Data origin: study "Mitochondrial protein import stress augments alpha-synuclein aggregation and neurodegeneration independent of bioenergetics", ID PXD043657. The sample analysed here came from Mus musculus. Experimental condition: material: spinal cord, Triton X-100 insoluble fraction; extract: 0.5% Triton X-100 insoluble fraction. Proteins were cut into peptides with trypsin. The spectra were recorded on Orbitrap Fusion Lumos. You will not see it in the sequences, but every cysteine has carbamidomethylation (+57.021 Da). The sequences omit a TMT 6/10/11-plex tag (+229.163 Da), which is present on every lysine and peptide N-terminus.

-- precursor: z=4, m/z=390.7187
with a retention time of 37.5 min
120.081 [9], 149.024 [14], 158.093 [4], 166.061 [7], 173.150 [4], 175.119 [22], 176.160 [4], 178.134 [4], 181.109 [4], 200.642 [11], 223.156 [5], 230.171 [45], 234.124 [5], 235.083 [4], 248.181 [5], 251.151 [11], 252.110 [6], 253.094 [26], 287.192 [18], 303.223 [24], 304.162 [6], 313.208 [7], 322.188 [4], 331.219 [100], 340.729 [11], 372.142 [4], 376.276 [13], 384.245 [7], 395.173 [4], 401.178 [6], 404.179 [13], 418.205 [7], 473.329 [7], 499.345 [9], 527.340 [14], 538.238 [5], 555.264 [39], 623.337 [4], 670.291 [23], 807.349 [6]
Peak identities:
b1 331.219
whole tag 230.171
y4 555.264
int(HD) 253.094
a1 303.223
y5 670.291
y1 175.119
b3 527.340
y6 2+ 404.179
int(LH) 251.151
a3 499.345
y3 418.205
y2 304.162
int(HN) 252.110
y3-NH3 401.178
y6 807.349
y4-NH3 538.238
int(LH-CO) 223.156
y6-H2O 2+ 395.173
y1-NH3 158.093
Candidate: TPVLLHDHNER, 0.99
PTMs: only the fixed ones
Molecular formula: C65[13C]4H111N20[15N]O20
Calculated mass: 1558.8419 Da
Backbone bonds with an ion: 8 of 10
From protein: Aminoacylase-1 (Acy1, Q99JW2)
Residues the ladder does not order: P2-V3